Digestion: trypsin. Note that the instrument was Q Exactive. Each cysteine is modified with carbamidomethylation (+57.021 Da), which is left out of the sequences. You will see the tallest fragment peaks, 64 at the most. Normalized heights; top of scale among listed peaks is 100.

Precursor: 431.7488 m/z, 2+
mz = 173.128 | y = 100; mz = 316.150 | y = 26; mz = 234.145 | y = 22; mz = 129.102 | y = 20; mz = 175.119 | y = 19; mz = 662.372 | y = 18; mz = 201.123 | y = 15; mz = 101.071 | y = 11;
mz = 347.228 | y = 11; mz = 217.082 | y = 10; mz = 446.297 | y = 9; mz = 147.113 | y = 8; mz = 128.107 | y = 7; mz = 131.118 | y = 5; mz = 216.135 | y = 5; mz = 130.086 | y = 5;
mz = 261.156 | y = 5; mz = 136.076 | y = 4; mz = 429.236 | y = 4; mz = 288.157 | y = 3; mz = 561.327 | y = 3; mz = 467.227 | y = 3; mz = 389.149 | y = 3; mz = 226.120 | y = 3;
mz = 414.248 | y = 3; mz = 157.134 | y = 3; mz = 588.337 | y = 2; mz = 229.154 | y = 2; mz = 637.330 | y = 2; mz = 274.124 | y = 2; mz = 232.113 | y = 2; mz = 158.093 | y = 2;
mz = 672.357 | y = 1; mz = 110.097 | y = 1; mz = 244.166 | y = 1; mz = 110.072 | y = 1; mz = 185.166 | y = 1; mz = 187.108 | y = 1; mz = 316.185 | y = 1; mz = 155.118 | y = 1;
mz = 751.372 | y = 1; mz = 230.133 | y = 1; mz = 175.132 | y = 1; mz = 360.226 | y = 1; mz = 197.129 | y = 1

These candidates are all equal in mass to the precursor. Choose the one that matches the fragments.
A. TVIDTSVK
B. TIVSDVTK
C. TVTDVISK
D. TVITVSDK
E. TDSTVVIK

The answer is TVTDVISK, option C.

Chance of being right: 99%
Ions assigned: y1 = 147.113, y2 = 234.145, y3 = 347.228, y4 = 446.297, y5 = 561.327, y6 = 662.372, b2 = 201.123, y1-H2O = 129.102, y1-NH3 = 130.086, y2-H2O = 216.135, a2 = 173.128, internal TD = 217.082, internal VTD = 316.150, internal TDVI = 429.236